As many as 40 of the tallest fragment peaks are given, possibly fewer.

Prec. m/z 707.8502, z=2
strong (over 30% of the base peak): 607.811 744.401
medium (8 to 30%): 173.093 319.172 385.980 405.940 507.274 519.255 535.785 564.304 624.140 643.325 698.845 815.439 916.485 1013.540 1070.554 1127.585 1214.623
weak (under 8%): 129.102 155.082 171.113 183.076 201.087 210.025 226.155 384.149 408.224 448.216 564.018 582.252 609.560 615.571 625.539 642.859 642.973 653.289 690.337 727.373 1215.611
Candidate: EASGGPTAPKAESGR
Probability correct: 99%
Molecular formula: C57H95N19O23; Calculated monoisotopic mass: 1413.6848 Da; Error: +0.7 ppm; Intensity explained: 78%; Cleavages seen: 11 of 14; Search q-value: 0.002; From protein: Vasodilator-stimulated phosphoprotein (VASP, P50552); Protein positions: 243-257; Taxon: Homo sapiens
Ions assigned: {"319.172": "y3", "448.216": "y4", "519.255": "y5", "744.401": "y7", "815.439": "y8", "408.224": "y8++", "916.485": "y9", "1013.540": "y10", "507.274": "y10++", "1070.554": "y11", "535.785": "y11++", "1127.585": "y12", "1214.623": "y13", "607.811": "y13++", "643.325": "y14++", "201.087": "b2", "727.373": "y7-NH3", "183.076": "b2-H2O", "384.149": "b5-H2O", "582.252": "b7-H2O", "653.289": "b8-H2O", "173.093": "a2", "698.845": "precursor-H2O++", "155.082": "int GP", "226.155": "int PK"}

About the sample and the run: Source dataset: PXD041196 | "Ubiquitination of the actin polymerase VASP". The analysed material came from Homo sapiens. The study maps ubiquitination sites on the actin polymerase VASP. Myc-tagged human VASP was expressed in HEK293 cells treated with the proteasome inhibitor MG-132, immunoprecipitated, gel-purified and digested with ArgC or trypsin to identify ubiquitinated lysines. The sample: strain: HEK293; material: immunoprecipitated Myc-VASP gel band; genotype: overexpression of Myc-tagged human VASP; treatment: MG-132; dose: 10 µM; time: 1 h; extract: Myc immunoprecipitation. The protease used was trypsin. Fragmentation by HCD; spectra measured on Q Exactive HF.